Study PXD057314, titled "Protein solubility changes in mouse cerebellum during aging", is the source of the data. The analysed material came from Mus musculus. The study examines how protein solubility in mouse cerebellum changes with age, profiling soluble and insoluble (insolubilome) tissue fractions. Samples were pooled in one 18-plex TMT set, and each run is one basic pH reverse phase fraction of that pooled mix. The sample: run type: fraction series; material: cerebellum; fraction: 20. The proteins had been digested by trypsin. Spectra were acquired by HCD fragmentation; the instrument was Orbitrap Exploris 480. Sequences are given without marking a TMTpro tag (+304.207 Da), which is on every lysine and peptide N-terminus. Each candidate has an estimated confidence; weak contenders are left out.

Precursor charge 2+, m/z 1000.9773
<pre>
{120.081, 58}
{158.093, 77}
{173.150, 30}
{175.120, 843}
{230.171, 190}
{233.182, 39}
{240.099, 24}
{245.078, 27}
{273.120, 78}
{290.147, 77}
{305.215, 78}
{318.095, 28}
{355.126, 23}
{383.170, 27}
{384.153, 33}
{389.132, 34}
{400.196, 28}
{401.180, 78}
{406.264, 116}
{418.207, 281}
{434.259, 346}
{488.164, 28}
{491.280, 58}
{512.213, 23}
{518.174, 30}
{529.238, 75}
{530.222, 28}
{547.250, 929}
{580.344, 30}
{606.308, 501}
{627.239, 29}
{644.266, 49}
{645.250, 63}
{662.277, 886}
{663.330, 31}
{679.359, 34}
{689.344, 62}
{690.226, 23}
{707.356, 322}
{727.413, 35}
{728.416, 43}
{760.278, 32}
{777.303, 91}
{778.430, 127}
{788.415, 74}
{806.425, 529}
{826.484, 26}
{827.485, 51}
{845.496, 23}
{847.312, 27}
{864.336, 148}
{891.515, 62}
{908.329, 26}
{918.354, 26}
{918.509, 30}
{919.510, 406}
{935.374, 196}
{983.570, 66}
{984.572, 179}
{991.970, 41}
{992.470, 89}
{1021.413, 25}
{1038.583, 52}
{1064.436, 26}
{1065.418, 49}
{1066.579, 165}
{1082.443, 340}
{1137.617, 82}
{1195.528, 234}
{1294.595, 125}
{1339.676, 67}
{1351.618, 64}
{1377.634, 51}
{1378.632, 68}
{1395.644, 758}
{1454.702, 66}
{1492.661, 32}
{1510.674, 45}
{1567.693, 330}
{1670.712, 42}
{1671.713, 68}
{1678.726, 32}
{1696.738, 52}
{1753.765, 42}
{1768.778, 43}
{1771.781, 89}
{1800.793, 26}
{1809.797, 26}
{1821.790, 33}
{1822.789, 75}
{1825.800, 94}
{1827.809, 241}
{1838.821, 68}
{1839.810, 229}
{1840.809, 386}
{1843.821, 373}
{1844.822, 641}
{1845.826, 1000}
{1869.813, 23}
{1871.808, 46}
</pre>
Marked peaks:
m/z 175.120: y1 +R
m/z 290.147: y2 +D
m/z 418.207: y3 +Q
m/z 547.250: y4 +E
m/z 662.277: y5 +D
m/z 777.303: y6 +D
m/z 864.336: y7 +S
m/z 935.374: y8 +A
m/z 1082.443: y9 +F
m/z 1195.528: y10 +I
m/z 1294.595: y11 +V
m/z 1395.644: y12 +T
m/z 1510.674: y13 +D
m/z 1567.693: y14 +G
m/z 434.259: b1 +E
m/z 491.280: b2 +G
m/z 606.308: b3 +D
m/z 707.356: b4 +T
m/z 806.425: b5 +V
m/z 919.510: b6 +I
m/z 1066.579: b7 +F
m/z 1137.617: b8 +A
m/z 1339.676: b10 +SD
m/z 1454.702: b11 +D
m/z 158.093: y1-NH3
m/z 273.120: y2-NH3
m/z 400.196: y3-H2O
m/z 401.180: y3-NH3
m/z 529.238: y4-H2O
m/z 530.222: y4-NH3
m/z 644.266: y5-H2O
m/z 645.250: y5-NH3
m/z 760.278: y6-NH3
m/z 847.312: y7-NH3
m/z 918.354: y8-NH3
m/z 1064.436: y9-H2O
m/z 1065.418: y9-NH3
m/z 1377.634: y12-H2O
m/z 1492.661: y13-H2O
m/z 689.344: b4-H2O
m/z 788.415: b5-H2O
m/z 1809.797: b14-NH3
m/z 406.264: a1
m/z 679.359: a4
m/z 778.430: a5
m/z 891.515: a6
m/z 1038.583: a7
m/z 991.970: p-H2O++
m/z 992.470: p-NH3++
m/z 245.078: int. DE
m/z 318.095: int. SDD
m/z 389.132: int. ASDD
m/z 488.164: int. DDEQ
m/z 120.081: immonium F
m/z 305.215: cleaved tag
m/z 1378.632: y12-H2O 13C
Proposed peptide: EGDTVIFASDDEQDR
Match confidence: confident
Modified residues: only the fixed ones; Molecular formula: C77[13C]7H130N20[15N]2O34; Mass error: +5.3 ppm; Backbone bonds with an ion: 14 of 14; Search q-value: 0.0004; Precursor neutral mass: 1999.940 Da; Residues whose order the peaks leave open: none